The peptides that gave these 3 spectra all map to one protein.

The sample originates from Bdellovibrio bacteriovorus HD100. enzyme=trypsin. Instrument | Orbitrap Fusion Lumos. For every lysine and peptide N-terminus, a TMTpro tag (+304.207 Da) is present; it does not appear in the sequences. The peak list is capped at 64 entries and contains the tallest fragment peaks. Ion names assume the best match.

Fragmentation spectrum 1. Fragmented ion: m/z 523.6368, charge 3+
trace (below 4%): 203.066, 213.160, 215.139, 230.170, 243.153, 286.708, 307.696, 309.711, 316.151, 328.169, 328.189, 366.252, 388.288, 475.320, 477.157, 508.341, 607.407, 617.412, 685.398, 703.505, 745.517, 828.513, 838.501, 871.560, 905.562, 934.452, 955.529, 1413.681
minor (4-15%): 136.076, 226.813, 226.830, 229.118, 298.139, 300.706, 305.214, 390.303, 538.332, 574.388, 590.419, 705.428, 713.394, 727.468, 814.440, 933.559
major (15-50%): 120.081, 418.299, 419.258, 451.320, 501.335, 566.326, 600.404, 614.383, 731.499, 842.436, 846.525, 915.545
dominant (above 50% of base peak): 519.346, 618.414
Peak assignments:
m/z 566.326: b2
m/z 451.320: y1
m/z 842.436: b4
m/z 614.383: y2
m/z 120.081: imm(F)
m/z 419.258: b1
m/z 713.394: b3
m/z 136.076: imm(Y)
m/z 538.332: a2
m/z 305.214: cleaved tag
m/z 814.440: a4
m/z 727.468: y3
m/z 685.398: a3
m/z 307.696: y2²⁺
m/z 838.501: y4-H2O
m/z 955.529: b5
First choice: NFFEIYK
Certainty: very strong

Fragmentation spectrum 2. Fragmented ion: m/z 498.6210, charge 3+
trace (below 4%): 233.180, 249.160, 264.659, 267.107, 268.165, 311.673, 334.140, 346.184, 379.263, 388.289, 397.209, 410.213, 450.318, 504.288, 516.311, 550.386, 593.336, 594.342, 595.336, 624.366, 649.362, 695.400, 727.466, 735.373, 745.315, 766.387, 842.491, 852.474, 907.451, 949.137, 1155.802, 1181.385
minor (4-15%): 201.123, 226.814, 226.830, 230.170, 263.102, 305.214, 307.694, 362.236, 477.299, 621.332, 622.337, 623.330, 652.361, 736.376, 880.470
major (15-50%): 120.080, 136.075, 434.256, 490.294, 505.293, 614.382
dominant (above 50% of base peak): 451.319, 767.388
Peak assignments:
m/z 767.388: b4
m/z 451.319: y1
m/z 614.382: y2
m/z 505.293: b2
m/z 136.075: imm(Y)
m/z 434.256: b1
m/z 120.080: imm(F)
m/z 652.361: b3
m/z 880.470: b5
m/z 263.102: internal FD
m/z 307.694: y2²⁺
m/z 305.214: cleaved tag
m/z 477.299: a2
m/z 624.366: a3
m/z 727.466: y3
m/z 852.474: a5
m/z 842.491: y4
m/z 334.140: internal AFD
First choice: EAFDLYK
Certainty: very strong

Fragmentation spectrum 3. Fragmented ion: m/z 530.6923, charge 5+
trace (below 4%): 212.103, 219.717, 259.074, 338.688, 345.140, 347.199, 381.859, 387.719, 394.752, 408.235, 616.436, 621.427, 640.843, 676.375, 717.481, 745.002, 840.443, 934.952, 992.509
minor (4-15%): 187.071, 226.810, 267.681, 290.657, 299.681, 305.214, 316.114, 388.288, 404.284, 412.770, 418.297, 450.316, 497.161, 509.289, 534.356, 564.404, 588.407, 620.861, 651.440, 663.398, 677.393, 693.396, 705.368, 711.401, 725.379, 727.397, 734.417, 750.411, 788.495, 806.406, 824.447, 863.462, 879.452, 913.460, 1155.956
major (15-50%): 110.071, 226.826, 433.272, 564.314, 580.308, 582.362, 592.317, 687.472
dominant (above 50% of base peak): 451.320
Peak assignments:
m/z 451.320: y1
m/z 592.317: b8²⁺
m/z 687.472: b4
m/z 110.071: imm(H)
m/z 588.407: b3
m/z 705.368: b10²⁺
m/z 305.214: cleaved tag
m/z 788.495: y4
m/z 564.404: y2
m/z 497.161: internal HEDD
m/z 620.861: y8²⁺
m/z 806.406: b12²⁺
m/z 412.770: b5²⁺
m/z 651.440: y3
m/z 404.284: b1
m/z 913.460: y13²⁺
m/z 394.752: y4²⁺
m/z 676.375: y9-H2O²⁺
m/z 640.843: b9²⁺
First choice: VIAVHEDDPEMAHIHSIK
Certainty: very strong
Further peaks fit a co-eluting peptide: QM(+15.99)LGEEMK/3 at m/z 530.62, with b2 580.308, y2 582.362, b3 693.396, y3 711.401, b4 750.411, y4 840.443, b5 879.452

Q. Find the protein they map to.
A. Inorganic pyrophosphatase (ppa, A0A1Z3NBQ6).

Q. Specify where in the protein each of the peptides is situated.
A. VIAVHEDDPEMAHIHSIK (106-123), NFFEIYK (135-141), EAFDLYK (165-171).

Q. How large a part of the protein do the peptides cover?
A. They account for 32 of the protein's 186 residues (17%).